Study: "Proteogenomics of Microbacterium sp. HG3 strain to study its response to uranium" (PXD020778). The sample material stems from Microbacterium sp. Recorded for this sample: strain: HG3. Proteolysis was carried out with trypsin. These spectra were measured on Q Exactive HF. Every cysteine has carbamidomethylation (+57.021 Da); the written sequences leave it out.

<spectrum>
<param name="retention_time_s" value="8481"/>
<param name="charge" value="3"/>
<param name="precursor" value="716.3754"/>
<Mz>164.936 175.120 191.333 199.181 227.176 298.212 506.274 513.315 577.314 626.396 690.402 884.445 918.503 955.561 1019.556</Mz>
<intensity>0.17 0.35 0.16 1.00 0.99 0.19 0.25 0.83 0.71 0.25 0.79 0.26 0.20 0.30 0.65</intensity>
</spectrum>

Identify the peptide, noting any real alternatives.
ILAVDDEQMLTDLLAM[+15.9949]ALR (confidence 99%)

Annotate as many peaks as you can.
y1 at 175.120 | a2 at 199.181 | b2 at 227.176 | b3 at 298.212 | y4 at 506.274 | y5-CH4SO at 513.315 | y5 at 577.314 | y6-CH4SO at 626.396 | y6 at 690.402 | b8 at 884.445 | y8 at 918.503 | y9-CH4SO at 955.561 | y9 at 1019.556

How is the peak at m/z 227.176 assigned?
That peak, m/z 227.176, is b2: the first 2 residues (IL), charge 1+.

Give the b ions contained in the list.
b2, b3 and b8.

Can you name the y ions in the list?
y1, y4, y5, y6, y8 and y9.

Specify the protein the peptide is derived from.
Response regulator transcription factor (NMQ05_06025, A0ACD4B9Q8, Microbacterium maritypicum), residues 18 to 36 (shared; other genes: 2).